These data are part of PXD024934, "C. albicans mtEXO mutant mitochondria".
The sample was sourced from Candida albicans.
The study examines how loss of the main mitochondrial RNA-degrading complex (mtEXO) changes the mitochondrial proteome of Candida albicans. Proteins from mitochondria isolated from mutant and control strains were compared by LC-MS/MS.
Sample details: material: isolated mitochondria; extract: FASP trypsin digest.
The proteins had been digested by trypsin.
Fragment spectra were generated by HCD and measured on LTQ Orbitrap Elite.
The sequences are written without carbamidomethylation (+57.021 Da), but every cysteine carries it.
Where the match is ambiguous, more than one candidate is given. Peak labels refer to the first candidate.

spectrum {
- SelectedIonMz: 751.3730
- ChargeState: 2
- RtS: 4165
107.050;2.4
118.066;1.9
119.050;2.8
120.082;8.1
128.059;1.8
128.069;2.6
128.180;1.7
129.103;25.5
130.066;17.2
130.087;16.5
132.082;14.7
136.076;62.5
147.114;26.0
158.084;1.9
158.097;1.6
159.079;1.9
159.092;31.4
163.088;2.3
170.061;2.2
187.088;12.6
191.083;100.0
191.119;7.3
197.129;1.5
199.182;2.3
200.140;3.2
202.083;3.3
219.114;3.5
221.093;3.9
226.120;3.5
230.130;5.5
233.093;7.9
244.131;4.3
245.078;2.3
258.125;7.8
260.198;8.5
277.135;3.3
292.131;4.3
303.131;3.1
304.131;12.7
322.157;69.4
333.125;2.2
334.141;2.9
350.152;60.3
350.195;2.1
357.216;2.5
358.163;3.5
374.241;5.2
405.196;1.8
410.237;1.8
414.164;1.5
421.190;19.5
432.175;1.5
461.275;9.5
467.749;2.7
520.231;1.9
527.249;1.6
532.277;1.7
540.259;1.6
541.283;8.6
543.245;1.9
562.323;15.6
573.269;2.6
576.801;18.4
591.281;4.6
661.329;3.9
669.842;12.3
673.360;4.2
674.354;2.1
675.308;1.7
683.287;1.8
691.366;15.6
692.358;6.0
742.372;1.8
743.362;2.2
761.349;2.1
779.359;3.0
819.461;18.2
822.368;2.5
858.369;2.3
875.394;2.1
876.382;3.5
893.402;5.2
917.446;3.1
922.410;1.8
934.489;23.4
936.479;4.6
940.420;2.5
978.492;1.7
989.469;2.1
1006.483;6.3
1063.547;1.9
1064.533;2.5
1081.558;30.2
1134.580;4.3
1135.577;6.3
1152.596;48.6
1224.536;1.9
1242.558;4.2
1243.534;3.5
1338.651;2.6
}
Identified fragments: 120.082 [F immonium], 129.103 [y1-H2O], 130.087 [y1-NH3], 136.076 [Y immonium], 147.114 [y1], 159.092 [W immonium], 191.119 [int AF-CO], 202.083 [int SN], 219.114 [int AF], 230.130 [int WA-CO], 244.131 [int DK], 258.125 [int WA], 260.198 [y2], 303.131 [int TSN], 322.157 [a2], 334.141 [int AFD], 350.152 [b2], 357.216 [y3-NH3], 374.241 [y3], 405.196 [int WAF], 410.237 [y7++], 421.190 [b3], 432.175 [int ETSN], 461.275 [y4], 467.749 [y8++], 532.277 [y9-H2O++], 541.283 [y9++], 562.323 [y5], 576.801 [y10++], 661.329 [y11-NH3++], 669.842 [y11++], 673.360 [y6-H2O], 683.287 [b5], 691.366 [y6], 742.372 [parent-H2O++], 819.461 [y7], 922.410 [b7-H2O], 934.489 [y8], 940.420 [b7], 1063.547 [y9-H2O], 1064.533 [y9-NH3], 1081.558 [y9], 1134.580 [y10-H2O], 1135.577 [y10-NH3], 1152.596 [y10], 1224.536 [b10-H2O], 1242.558 [b10]
Putative peptide: YWAFDKETSNIK
Confidence: firm
Also possible: none
PTMs: none
Elemental formula: C70H100N16O21
Calculated mass: 1500.7249 Da
Intensity explained: 68%
Bond coverage: 11 of 11
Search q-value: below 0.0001
Protein: Acyl-coenzyme A oxidase (POX1-3, Q5AJD9)
Protein positions: 138-149
Observed mass: 1500.731 Da
Order not shown by the fragments: none